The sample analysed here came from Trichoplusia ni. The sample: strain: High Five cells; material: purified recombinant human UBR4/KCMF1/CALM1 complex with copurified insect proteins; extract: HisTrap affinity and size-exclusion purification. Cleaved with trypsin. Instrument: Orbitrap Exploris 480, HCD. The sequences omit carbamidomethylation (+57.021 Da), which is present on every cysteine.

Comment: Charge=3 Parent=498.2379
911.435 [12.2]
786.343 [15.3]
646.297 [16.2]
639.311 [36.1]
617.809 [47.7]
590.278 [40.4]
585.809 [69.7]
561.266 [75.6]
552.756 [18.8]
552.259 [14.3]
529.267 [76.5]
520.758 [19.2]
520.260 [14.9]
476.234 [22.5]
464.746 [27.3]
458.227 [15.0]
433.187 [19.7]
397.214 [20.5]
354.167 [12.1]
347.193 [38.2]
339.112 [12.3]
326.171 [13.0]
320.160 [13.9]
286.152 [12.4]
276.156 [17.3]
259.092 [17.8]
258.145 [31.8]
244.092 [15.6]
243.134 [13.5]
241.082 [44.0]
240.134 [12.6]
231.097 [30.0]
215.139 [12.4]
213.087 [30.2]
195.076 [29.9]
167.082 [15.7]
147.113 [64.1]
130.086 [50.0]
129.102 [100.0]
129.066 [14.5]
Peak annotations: 147.113 = y1 +K, 276.156 = y2 +E, 347.193 = y3 +A, 476.234 = y4 +E, 590.278 = y5 +N, 561.266 = y9 2+, 617.809 = y10 2+ +I, 259.092 = b2 +EE, 129.102 = y1-H2O, 130.086 = y1-NH3, 258.145 = y2-H2O, 458.227 = y4-H2O, 529.267 = y9-CH4SO 2+, 552.259 = y9-H2O 2+, 552.756 = y9-NH3 2+, 585.809 = y10-CH4SO 2+, 241.082 = b2-H2O, 354.167 = b3-H2O, 639.311 = b5-H2O, 320.160 = b5-H2O 2+, 786.343 = b6-H2O, 231.097 = a2, 215.139 = int EI-CO, 243.134 = int EI, 244.092 = int NE, 286.152 = int ER, 433.187 = int ERM[+15.9949]
Peptide matches:
#1 EEIERM[+15.9949]VNEAEK 99%
Modifications: oxidation on M6
Elemental formula: C60H101N17O25S
Calculated mass: 1491.6875 Da
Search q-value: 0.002